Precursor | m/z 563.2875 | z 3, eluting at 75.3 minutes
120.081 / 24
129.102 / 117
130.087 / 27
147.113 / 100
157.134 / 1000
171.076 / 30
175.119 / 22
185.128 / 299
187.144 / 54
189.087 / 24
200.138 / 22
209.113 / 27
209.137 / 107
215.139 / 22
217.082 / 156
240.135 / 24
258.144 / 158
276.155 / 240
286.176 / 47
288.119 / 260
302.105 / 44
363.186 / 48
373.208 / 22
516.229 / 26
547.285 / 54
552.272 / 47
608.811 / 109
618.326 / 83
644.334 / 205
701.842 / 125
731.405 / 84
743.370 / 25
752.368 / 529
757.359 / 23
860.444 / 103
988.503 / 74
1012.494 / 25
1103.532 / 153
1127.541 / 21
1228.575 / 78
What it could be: {"AITDALDQELARDEK": "99%"}
Elemental formula: C70H118N20O28; Monoisotopic mass: 1686.8424 Da; Error: -1.0 ppm; Intensity explained: 88%; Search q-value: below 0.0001; Taxon: Liquorilactobacillus hordei; Neutral mass: 1686.841 Da; Stretches of unproven order: A1-I2, R12-D13
Matched peaks: 129.102 y1-H2O | 130.087 y1-NH3 | 147.113 y1 | 157.134 a2 | 185.128 b2 | 187.144 int. IT-CO | 189.087 int. TD-CO | 215.139 int. IT | 217.082 int. TD | 258.144 y2-H2O | 276.155 y2 | 286.176 b3 | 288.119 int. TDA | 547.285 y4 | 552.272 y9++ | 608.811 y10++ | 618.326 y5 | 644.334 y11++ | 701.842 y12++ | 731.405 y6 | 743.370 y13-H2O++ | 752.368 y13++ | 860.444 y7 | 988.503 y8 | 1103.532 y9

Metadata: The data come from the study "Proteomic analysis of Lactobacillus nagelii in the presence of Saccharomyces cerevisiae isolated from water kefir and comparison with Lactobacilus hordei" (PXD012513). The sample: organism: Liquorilactobacillus hordei; strain: TMW 1.1822; material: whole culture cells; treatment: none (single culture); time: 10 hour; medium: water kefir medium. The digest was prepared with trypsin. The peptide ions were fragmented by HCD; the mass spectrometer was Q Exactive HF.